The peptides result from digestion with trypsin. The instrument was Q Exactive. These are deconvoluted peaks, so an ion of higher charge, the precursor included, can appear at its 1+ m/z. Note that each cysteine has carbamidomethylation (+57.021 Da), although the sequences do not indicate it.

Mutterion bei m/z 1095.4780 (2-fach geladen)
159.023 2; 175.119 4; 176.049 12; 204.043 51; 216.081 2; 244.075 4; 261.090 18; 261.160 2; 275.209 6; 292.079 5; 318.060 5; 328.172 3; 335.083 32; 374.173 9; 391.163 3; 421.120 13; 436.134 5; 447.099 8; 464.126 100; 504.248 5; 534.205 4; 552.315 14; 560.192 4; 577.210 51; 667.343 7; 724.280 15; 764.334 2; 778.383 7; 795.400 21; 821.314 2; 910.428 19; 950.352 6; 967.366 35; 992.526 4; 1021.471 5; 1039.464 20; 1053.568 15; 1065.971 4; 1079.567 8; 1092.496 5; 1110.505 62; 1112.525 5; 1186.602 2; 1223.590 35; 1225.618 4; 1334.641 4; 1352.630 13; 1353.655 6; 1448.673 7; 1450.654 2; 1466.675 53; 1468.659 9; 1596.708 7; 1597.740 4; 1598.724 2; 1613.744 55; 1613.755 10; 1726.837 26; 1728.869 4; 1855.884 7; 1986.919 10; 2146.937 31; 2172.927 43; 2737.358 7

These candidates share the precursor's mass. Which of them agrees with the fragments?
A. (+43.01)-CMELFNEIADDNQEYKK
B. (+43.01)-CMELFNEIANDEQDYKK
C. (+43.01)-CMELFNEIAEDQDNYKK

Pick C, (+43.01)-CMELFNEIAEDQDNYKK.

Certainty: 0.90
Peak labels: 464.126 is b3, 1110.505 is y9, 1613.744 is y13, 1466.675 is y12, 577.210 is b4, 204.043 is b1, 967.366 is b7, 1223.590 is y10, 335.083 is b2, 1726.837 is y14, 795.400 is y6, 1039.464 is y8, 910.428 is y7, 261.090 is internal-ME, 724.280 is b5, 552.315 is y4, 1352.630 is y11, 176.049 is a1, 1986.919 is y16, 374.173 is internal-MEL, 1855.884 is y15, 667.343 is y5, 1596.708 is y13-NH3, 1448.673 is y12-H2O, 275.209 is y2, 504.248 is internal-ELFN, 1092.496 is y9-H2O, 436.134 is a3, 391.163 is internal-FNE, 261.160 is internal-LF